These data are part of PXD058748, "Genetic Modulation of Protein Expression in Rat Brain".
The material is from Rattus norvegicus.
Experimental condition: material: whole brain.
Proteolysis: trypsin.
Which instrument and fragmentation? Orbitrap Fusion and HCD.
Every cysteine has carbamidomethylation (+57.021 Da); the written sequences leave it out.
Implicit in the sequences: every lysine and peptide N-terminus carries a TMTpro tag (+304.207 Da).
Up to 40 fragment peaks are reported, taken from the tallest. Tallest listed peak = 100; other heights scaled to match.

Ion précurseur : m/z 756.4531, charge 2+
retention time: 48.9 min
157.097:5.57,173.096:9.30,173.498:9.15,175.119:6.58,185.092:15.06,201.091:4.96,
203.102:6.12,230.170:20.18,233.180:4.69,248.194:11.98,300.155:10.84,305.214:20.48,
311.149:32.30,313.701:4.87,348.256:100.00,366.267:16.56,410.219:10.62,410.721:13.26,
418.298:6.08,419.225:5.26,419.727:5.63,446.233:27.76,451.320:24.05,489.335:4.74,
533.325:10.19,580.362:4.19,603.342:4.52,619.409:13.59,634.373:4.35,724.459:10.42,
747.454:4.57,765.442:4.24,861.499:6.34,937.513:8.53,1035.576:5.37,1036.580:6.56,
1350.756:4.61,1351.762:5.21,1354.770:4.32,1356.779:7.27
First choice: LDTLNAEK
How sure: strong
Modifications: only the fixed ones | Monoisotopic mass: 1510.8852 Da | Matched intensity: 18% | Observed mass: 1510.892 Da | Order taken from the database: none
What each peak is: 305.214 (tag ion) | 418.298 (b1) | 451.320 (y1) | 533.325 (b2) | 580.362 (y2) | 634.373 (b3) | 747.454 (b4) | 765.442 (y4) | 861.499 (b5)